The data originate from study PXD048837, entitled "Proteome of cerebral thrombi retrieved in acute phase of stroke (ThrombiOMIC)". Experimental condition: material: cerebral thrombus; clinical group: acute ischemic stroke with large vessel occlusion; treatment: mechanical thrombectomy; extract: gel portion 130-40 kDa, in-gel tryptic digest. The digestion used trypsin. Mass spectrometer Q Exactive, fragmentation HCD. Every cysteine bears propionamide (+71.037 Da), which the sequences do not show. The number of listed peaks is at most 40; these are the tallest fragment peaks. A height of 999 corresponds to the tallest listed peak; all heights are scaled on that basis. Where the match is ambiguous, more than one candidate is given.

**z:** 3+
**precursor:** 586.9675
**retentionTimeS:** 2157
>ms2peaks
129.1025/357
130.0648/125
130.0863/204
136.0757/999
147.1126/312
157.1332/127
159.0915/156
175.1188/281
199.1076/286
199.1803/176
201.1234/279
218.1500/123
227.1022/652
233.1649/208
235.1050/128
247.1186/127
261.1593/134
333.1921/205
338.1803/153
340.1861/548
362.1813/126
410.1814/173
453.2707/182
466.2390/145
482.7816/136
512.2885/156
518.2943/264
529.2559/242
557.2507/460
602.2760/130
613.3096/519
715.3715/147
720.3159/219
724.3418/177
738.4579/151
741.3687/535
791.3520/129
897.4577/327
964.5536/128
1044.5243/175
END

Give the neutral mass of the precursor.
Multiplying (m/z − 1.00728) by 3 gives a neutral mass of 1757.881 Da.

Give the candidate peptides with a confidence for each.
FDPELLFGVQFQYR
ID confidence: confident, 99%
Competing matches: none

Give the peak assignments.
y1+ = 175.1188 | y2+ = 338.1803 | y3+ = 466.2390 | y4+ = 613.3096 | y5+ = 741.3687 | y7+ = 897.4577 | y8+ = 1044.5243 | b5+ = 602.2760 | b6+ = 715.3715 | y5-NH3+ = 724.3418 | a2+ = 235.1050 | int. PEL = 340.1861 | int. PELL = 453.2707 | immonium Y = 136.0757

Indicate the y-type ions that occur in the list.
y1, y2, y3, y4, y5, y7 and y8.

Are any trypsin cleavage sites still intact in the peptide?
Zero.

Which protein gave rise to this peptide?
Prostaglandin G/H synthase 1 (PTGS1, P23219), residues 360 to 373.